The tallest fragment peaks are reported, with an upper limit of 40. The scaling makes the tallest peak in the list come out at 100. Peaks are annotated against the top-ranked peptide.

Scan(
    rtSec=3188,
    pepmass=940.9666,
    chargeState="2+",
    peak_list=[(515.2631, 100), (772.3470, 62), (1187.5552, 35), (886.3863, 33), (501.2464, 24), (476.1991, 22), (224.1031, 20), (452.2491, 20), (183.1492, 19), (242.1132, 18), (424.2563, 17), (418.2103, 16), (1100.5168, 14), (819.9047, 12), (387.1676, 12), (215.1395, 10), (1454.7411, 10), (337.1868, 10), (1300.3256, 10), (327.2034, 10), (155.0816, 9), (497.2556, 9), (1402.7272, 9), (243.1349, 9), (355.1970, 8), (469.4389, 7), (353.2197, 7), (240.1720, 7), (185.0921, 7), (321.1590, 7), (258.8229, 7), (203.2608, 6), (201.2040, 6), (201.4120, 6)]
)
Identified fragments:
- 321.16: y2
- 418.21: y3
- 515.26: y4
- 772.35: y6
- 886.39: y7
- 1100.52: y9
- 1187.56: y10
- 1454.74: y13
- 819.90: y15++
- 243.13: b2
- 497.26: y4-H2O
- 215.14: a2
- 155.08: internal GP
- 185.09: internal PS
- 224.10: internal PSG-H2O
- 242.11: internal PSG
- 355.20: internal SGPI
- 452.25: internal PSGPI
Sequences that fit: {"LEPSGPISTINPC(cam)PPC(pam)K": 0.75}
Precursor neutral mass: 1879.919 Da

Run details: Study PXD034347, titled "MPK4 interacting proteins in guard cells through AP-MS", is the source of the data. The analysed material came from Arabidopsis thaliana. The study identifies proteins that associate with MPK4 in Arabidopsis guard cells by anti-FLAG affinity purification followed by mass spectrometry. A bait-line immunoprecipitate is compared with a wild-type control immunoprecipitate from guard-cell-enriched epidermal peels. Candidate interactors were then tested by yeast two-hybrid. 500 epidermal peels ground in buffer; anti-FLAG bead immunoprecipitation with 3xFLAG peptide elution; SDS-PAGE, in-gel trypsin digestion, ZipTip desalting; nanoLC C18 (180 min gradient) on Q Exactive Plus, DDA top10 HCD. Sample details: treatment: bait: anti-FLAG immunoprecipitation; extract: anti-FLAG immunoprecipitate. Protein cleavage by trypsin. Precursor fragmentation: HCD.